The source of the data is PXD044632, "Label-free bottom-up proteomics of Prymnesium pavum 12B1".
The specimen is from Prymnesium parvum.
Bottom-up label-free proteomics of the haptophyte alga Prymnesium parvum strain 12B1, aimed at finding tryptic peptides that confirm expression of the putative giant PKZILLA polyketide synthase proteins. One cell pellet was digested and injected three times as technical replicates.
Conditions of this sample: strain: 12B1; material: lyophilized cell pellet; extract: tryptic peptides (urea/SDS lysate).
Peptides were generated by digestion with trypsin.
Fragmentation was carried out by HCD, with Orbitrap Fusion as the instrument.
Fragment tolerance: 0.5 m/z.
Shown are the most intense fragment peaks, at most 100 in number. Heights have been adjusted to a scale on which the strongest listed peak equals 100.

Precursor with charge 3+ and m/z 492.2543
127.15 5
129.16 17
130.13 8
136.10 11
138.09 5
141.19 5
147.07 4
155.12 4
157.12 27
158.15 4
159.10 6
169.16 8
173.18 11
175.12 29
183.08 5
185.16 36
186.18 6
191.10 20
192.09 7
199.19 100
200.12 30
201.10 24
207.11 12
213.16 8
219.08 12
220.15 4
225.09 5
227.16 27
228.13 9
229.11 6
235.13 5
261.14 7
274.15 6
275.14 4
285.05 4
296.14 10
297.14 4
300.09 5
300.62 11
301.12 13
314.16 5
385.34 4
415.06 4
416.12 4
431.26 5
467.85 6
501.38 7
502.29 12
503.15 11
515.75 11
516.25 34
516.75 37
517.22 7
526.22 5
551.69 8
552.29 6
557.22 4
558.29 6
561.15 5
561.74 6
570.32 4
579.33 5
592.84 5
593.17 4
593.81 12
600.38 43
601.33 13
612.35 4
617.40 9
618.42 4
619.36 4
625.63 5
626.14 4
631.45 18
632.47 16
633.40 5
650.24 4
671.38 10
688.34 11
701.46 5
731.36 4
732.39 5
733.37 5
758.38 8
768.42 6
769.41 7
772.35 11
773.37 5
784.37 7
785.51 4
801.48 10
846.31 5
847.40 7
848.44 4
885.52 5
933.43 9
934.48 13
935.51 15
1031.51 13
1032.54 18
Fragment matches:
y1: 147.07
b6: 501.38
b7: 600.38
b7^2: 301.12
b10: 933.43
b11: 1032.54
b11^2: 516.75
y1-H2O: 129.16
y2-NH3: 227.16
b2-H2O: 169.16
a2: 159.10
b7 13C: 601.33
Likeliest peptide: EGASGVVFADVAQPK
Conf.: very low, 35%
Runners-up: none in contention